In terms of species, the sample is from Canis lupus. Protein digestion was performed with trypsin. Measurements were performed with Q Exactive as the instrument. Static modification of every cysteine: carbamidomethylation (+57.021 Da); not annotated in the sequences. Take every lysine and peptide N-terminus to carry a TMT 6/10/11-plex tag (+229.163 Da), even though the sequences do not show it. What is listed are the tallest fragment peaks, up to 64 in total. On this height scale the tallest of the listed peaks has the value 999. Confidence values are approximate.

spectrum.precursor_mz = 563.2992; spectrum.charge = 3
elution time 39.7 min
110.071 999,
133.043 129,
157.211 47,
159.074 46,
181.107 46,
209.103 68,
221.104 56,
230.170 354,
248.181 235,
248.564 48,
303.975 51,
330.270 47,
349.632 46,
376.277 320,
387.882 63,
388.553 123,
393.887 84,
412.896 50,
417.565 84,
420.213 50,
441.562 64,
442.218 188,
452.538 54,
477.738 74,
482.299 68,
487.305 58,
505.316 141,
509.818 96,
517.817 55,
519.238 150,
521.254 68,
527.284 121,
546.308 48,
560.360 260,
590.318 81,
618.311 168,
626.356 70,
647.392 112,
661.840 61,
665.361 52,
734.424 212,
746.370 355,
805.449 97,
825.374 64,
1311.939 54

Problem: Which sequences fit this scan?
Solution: CQ[+0.9840]VQHASSPSK [0.99]

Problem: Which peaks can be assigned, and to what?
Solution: 376.28 [y1]; 560.36 [y3]; 647.39 [y4]; 734.42 [y5]; 519.24 [b2]; 618.31 [b3]; 746.37 [b4]; 442.22 [b5++]; 477.74 [b6++]; 521.25 [b7++]; 527.28 [y8-NH3++]; 590.32 [a3]; 181.11 [internal-HA-CO]; 209.10 [internal-HA]; 110.07 [immonium H]; 133.04 [immonium C(cam)]; 230.17 [intact tag]